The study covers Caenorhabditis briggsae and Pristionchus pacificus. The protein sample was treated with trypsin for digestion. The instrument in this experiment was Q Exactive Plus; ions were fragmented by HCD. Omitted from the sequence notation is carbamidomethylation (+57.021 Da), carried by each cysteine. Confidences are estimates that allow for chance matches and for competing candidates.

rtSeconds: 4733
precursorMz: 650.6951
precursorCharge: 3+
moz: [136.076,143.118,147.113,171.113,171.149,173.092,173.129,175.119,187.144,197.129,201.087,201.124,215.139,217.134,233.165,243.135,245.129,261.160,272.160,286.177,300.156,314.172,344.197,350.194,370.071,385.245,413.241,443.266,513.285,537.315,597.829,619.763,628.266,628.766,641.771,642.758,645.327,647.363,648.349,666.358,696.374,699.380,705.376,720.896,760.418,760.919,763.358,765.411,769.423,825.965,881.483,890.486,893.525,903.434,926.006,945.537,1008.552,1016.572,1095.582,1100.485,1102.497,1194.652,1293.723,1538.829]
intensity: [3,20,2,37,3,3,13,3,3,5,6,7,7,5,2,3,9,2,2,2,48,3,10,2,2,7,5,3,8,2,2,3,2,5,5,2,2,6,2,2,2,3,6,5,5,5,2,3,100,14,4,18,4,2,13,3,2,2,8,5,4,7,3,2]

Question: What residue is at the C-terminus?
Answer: K (lysine).

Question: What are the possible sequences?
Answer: VAEIPFVVSDKVESFRK
Assignment confidence: confident, 99%

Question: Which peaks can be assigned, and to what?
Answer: 147.113 -> y1 | 537.315 -> y4 | 666.358 -> y5 | 893.525 -> y7 | 1008.552 -> y8 | 1095.582 -> y9 | 1194.652 -> y10 | 597.829 -> y10++ | 1293.723 -> y11 | 647.363 -> y11++ | 720.896 -> y12++ | 769.423 -> y13++ | 825.965 -> y14++ | 890.486 -> y15++ | 926.006 -> y16++ | 171.113 -> b2 | 300.156 -> b3 | 413.241 -> b4 | 217.134 -> y3-NH3++ | 648.349 -> y5-H2O | 760.418 -> y13-H2O++ | 881.483 -> y15-H2O++ | 143.118 -> a2 | 272.160 -> a3 | 385.245 -> a4 | 173.092 -> int AE-CO | 201.087 -> int AE | 215.139 -> int EI-CO | 243.135 -> int EI | 245.129 -> int PF | 286.177 -> int VVS | 314.172 -> int AEI | 344.197 -> int PFV | 443.266 -> int PFVV | 645.327 -> int PFVVSD | 760.919 -> y13-H2O++ iso1

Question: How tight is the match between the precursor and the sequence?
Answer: The error is +0.6 ppm relative to the theoretical m/z of 650.6947.